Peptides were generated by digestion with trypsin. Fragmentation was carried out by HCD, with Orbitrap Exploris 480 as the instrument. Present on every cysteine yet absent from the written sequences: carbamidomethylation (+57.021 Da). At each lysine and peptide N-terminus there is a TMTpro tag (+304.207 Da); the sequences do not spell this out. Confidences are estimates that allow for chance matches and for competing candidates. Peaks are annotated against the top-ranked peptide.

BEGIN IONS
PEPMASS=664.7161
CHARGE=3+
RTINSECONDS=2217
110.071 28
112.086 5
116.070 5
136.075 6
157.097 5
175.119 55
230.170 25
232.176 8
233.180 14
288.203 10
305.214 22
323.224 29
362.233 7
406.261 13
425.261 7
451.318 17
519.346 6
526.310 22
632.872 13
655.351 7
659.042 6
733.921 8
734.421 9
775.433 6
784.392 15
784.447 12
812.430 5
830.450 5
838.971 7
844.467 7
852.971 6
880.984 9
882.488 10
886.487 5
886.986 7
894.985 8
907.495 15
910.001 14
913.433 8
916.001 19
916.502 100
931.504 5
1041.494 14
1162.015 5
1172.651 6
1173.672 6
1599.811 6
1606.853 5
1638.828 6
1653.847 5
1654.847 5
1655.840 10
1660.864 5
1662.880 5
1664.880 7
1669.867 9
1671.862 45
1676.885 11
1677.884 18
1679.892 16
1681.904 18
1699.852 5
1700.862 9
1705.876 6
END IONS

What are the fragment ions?
175.119 = y1+; 288.203 = y2+; 425.261 = y3+; 526.310 = y4+; 655.351 = y5+; 784.392 = y6+; 913.433 = y7+; 1041.494 = y8+; 406.261 = b1+; 519.346 = b2+; 733.921 = b7++; 784.447 = b8++; 852.971 = b9++; 775.433 = b8-H2O++; 844.467 = b9-NH3++; 659.042 = precursor-NH3+++; 110.071 = imm(H); 112.086 = imm(R-NH3); 305.214 = tag ion; 734.421 = b7++ isotope

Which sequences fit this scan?
TLKQEEETHIR
Confidence: 99%

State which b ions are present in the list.
b1, b2, b7, b8 and b9.